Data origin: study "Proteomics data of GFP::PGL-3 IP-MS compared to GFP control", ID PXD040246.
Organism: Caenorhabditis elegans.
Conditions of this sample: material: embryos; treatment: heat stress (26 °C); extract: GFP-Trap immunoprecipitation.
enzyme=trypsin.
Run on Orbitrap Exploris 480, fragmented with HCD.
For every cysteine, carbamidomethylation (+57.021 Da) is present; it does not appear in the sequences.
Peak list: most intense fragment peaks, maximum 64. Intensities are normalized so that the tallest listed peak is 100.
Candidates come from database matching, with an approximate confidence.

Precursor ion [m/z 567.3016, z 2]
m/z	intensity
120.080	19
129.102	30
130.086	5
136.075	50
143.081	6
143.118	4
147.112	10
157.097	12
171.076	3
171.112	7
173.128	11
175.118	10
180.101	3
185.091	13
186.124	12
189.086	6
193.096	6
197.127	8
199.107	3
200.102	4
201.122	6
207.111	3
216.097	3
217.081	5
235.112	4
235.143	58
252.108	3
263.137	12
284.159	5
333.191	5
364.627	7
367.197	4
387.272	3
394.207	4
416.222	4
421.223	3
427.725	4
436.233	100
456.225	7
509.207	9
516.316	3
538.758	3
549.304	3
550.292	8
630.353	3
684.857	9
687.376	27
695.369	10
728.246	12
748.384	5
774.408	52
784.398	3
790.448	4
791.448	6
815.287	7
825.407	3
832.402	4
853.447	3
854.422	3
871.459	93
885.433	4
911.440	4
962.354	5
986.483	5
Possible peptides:
1. YVPSGNEVIR: 99%
Modifications: none
Calculated mass: 1132.5877 Da
Intensity explained: 60%
Cleavages seen: 7 of 9
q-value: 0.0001
Protein match: Dimethylglycine dehydrogenase, mitochondrial (CELE_Y37E3.17, A0A486WWC6)
Species: Caenorhabditis elegans
Neutral mass: 1132.589 Da
Order not shown by the fragments: Y1-V2, V8-I9
Annotated peaks:
120.080	19	?
129.102	30	?
130.086	5	?
136.075	50	Y immonium
143.081	6	?
143.118	4	?
147.112	10	?
157.097	12	internal PS-CO
171.076	3	?
171.112	7	?
173.128	11	?
175.118	10	y1
180.101	3	?
185.091	13	internal PS
186.124	12	?
189.086	6	?
193.096	6	?
197.127	8	internal VP
199.107	3	?
200.102	4	?
201.122	6	?
207.111	3	?
216.097	3	?
217.081	5	?
235.112	4	?
235.143	58	a2
252.108	3	?
263.137	12	b2
284.159	5	internal VPS
333.191	5	?
364.627	7	?
367.197	4	?
387.272	3	y3
394.207	4	?
416.222	4	?
421.223	3	?
427.725	4	?
436.233	100	y8^2
456.225	7	?
509.207	9	?
516.316	3	y4
538.758	3	?
549.304	3	?
550.292	8	?
630.353	3	y5
684.857	9	?
687.376	27	y6
695.369	10	?
728.246	12	?
748.384	5	?
774.408	52	y7
784.398	3	?
790.448	4	?
791.448	6	?
815.287	7	?
825.407	3	?
832.402	4	?
853.447	3	y8-H2O
854.422	3	?
871.459	93	y8
885.433	4	?
911.440	4	?
962.354	5	?
986.483	5	?